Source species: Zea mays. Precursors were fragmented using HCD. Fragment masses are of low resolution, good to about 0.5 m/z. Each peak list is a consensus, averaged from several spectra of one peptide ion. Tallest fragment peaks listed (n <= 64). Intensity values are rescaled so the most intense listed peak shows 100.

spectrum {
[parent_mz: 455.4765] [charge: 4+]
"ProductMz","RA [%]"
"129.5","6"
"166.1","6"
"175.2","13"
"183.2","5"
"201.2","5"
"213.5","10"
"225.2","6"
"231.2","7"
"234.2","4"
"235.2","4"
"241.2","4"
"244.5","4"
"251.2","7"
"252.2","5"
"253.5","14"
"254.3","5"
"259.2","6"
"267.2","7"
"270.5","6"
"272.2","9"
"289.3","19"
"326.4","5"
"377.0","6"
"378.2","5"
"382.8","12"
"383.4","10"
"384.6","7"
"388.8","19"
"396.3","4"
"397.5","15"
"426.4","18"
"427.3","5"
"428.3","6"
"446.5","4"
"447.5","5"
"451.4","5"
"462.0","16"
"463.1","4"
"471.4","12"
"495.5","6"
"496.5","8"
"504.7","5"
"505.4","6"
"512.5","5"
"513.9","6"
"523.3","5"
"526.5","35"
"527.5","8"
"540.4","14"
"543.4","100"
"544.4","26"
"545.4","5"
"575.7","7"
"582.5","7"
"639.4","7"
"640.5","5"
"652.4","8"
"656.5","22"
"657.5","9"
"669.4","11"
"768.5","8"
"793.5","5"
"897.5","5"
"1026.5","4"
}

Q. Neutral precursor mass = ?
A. Subtract 1.00728 from the m/z and multiply the result by 4: 1817.877 Da.

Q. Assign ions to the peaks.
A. y1 (175.2) | y2 (289.3) | y3 (426.4) | y4 (540.4) | y5 (669.4) | y6 (768.5) | y7 (897.5) | y8 (1026.5) | y8(2+) (513.9) | y9(2+) (582.5) | b4 (428.3) | b5 (543.4) | b6 (656.5) | b7 (793.5) | b7(2+) (397.5) | b8(2+) (462.0) | b9(2+) (526.5) | y4-NH3 (523.3) | y5-NH3 (652.4) | y2-NH3 or b5(2+) (272.2) | y3 M+1 (427.3) | b5 M+1 (544.4) | b6 M+1 (657.5)

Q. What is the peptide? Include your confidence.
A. RLTGDIHEEVENHNR
Confidence in the match: confident, 99%
Could also be: none found